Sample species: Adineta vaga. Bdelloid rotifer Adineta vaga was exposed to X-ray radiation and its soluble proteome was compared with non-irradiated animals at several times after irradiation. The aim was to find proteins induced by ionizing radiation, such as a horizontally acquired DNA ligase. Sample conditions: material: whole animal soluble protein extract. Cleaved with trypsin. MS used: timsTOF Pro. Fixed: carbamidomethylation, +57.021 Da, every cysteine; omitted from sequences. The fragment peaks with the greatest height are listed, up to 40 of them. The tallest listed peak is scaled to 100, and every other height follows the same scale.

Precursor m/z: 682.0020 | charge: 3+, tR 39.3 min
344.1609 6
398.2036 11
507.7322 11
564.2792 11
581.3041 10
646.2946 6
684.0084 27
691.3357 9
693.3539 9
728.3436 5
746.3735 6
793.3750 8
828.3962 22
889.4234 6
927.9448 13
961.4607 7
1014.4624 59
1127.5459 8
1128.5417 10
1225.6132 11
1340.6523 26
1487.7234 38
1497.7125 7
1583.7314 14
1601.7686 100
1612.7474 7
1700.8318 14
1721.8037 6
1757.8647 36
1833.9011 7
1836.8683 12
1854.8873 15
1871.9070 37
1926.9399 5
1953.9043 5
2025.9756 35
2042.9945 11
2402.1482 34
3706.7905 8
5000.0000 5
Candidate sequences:
  TANGVNFNVIGEHNTETAR [99%]
PTMs: none; Formula: C85H134N28O31; Precursor error: +3.5 ppm; Share of listed intensity explained: 63%; Cleavages seen: 10 of 18; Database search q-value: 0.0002; Measured neutral mass: 2042.984 Da; Order not fixed by the main ion series: T1-A2, N8-V9, G11-E12, N14-R19
Matched peaks:
b4: 344.1609
y9++: 507.7322
y10++: 564.2792
y6: 691.3357
y7: 828.3962
y17-NH3++: 927.9448
y9: 1014.4624
y10: 1127.5459
y10 isotope: 1128.5417
y12: 1340.6523
y13: 1487.7234
y14-H2O: 1583.7314
y14: 1601.7686
y15: 1700.8318
y16: 1757.8647
y17-NH3: 1854.8873
y17: 1871.9070